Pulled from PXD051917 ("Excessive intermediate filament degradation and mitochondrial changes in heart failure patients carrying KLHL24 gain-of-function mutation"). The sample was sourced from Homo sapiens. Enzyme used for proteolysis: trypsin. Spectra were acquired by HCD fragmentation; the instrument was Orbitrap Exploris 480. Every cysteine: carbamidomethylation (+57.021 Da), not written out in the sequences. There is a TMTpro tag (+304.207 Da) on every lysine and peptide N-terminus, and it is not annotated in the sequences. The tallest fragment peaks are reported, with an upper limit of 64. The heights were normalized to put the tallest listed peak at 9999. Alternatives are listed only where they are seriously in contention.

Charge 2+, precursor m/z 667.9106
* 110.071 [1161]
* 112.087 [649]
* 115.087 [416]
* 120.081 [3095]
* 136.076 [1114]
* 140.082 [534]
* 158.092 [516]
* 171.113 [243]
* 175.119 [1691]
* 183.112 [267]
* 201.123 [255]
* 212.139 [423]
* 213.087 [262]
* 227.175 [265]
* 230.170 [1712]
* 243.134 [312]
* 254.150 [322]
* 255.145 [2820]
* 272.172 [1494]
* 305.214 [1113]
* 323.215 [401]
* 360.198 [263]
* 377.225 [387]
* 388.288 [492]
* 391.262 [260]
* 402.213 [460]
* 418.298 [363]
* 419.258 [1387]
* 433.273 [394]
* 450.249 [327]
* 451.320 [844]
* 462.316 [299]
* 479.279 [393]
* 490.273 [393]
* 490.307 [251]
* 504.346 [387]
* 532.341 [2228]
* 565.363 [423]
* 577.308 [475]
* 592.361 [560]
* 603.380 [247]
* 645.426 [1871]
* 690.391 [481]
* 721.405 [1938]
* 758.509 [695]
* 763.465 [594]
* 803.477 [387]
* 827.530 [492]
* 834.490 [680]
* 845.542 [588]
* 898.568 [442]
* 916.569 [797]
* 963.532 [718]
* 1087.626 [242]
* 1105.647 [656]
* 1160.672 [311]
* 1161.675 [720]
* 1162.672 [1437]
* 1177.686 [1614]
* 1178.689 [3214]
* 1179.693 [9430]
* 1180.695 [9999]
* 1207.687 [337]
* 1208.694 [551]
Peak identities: y1 +R (175.119), y2 +P (272.172), y4 +AF (490.273), y5 +S (577.308), y6 +L (690.391), y7 +I (803.477), b1 +N (419.258), b2 +L (532.341), b3 +I (645.426), b4 +L (758.509), b5 +S (845.542), y1-NH3 (158.092), y2-NH3 (255.145), y3-NH3 (402.213), b5-H2O (827.530), b6-H2O (898.568), a1 (391.262), a2 (504.346), imm. R-NH3 (112.087), imm. F (120.081), whole tag (305.214)
Top candidate: NLILSAFPR (99%)
Calculated mass: 1333.8043 Da; Share of listed intensity explained: 32%; Bond coverage: 7 of 8; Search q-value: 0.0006; Protein match: CCR4-NOT transcription complex subunit 1 (CNOT1, A5YKK6); Protein's organism: Homo sapiens; Neutral mass: 1333.807 Da; Stretches of unproven order: A6-F7
Probably mixed in: SSLELEVGEIASDGSMPTNK [z=4] - y1 (451.320), b2 (479.279), y2 (565.363), b3 (592.361), b4 (721.405), y4 (763.465), b5 (834.490), b6 (963.532)